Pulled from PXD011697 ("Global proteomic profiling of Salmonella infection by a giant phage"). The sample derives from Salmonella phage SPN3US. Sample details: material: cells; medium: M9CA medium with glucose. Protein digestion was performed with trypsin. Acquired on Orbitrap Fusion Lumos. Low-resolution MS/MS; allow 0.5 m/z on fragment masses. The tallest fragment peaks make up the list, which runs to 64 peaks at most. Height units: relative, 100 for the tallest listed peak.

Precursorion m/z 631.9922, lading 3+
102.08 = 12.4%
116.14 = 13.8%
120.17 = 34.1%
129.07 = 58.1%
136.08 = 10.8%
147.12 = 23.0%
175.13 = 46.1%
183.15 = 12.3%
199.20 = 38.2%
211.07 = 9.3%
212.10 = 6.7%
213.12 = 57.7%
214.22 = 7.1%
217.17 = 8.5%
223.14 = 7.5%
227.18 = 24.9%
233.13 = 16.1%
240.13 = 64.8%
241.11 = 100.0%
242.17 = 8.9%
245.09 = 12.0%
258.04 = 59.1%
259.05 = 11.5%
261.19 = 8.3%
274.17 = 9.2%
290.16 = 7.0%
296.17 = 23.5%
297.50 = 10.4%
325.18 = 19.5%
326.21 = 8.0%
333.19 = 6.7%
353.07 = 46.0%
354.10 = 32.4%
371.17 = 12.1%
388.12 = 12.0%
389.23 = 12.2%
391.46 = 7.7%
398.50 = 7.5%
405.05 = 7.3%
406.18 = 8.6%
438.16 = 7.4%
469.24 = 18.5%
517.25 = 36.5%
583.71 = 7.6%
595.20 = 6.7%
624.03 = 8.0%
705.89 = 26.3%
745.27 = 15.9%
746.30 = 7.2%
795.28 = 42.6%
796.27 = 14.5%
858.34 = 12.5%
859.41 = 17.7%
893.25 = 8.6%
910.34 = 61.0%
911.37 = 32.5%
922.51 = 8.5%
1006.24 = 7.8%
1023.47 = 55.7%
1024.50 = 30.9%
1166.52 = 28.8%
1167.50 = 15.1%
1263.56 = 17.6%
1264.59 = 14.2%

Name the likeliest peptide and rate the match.
EQIIFPE[+14.0157]IDYDKVDR
Estimated probability: 90%

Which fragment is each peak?
102.08 (a1) | 120.17 (imm(F)) | 136.08 (imm(Y)) | 175.13 (y1) | 240.13 (b2-H2O) | 258.04 (b2) | 290.16 (y2) | 353.07 (b3-H2O) | 371.17 (b3) | 389.23 (y3) | 517.25 (y4) | 583.71 (y9 2+) | 705.89 (y11 2+) | 795.28 (y6) | 796.27 (y6 M+1) | 910.34 (y7) | 911.37 (y7 M+1) | 1023.47 (y8) | 1024.50 (y8 M+1) | 1166.52 (y9) | 1167.50 (y9 M+1) | 1263.56 (y10) | 1264.59 (y10 M+1)